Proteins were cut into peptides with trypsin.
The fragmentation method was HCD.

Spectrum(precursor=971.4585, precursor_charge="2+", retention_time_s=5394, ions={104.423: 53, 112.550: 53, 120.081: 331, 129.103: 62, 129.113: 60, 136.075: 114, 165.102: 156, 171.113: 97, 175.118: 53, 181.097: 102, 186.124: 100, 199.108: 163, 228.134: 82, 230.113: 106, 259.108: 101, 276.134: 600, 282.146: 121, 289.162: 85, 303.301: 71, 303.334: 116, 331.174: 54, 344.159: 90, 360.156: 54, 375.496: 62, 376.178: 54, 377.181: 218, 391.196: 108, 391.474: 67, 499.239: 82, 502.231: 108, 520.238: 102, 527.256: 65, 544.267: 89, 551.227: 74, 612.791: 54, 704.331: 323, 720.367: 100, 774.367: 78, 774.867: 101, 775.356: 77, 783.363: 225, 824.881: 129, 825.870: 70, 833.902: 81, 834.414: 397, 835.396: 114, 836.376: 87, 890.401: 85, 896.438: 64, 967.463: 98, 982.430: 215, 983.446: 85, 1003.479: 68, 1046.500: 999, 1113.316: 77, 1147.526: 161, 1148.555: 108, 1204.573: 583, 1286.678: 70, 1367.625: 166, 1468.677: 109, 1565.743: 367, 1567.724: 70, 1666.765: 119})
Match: FQTPTYGTPDNGNFLNR (0.99)
Modified residues: none; Molecular formula: C86H124N24O28; Calculated mass: 1940.9017 Da; Explained intensity: 63%; Bond coverage: 10 of 16; Stretches of unproven order: F1-Q2, G7-T8, P9-D10, G12-L15
Peak assignments: 1046.500: y9, 276.134: b2, 1204.573: y11, 834.414: y7, 1565.743: y14, 120.081: immonium F, 783.363: y14 2+, 377.181: b3, 1367.625: y12, 199.108: internal TP, 824.881: y15-H2O 2+, 1666.765: y15, 136.075: immonium Y, 1468.677: y13, 230.113: internal QT, 181.097: internal TP-H2O, 520.238: internal PTYGT, 259.108: b2-NH3, 774.867: y14-NH3 2+, 720.367: y6, 171.113: internal TP-CO, 289.162: y2, 228.134: internal LN, 833.902: y15 2+, 774.367: y14-H2O 2+, 129.113: immonium R, 360.156: b3-NH3, 175.118: y1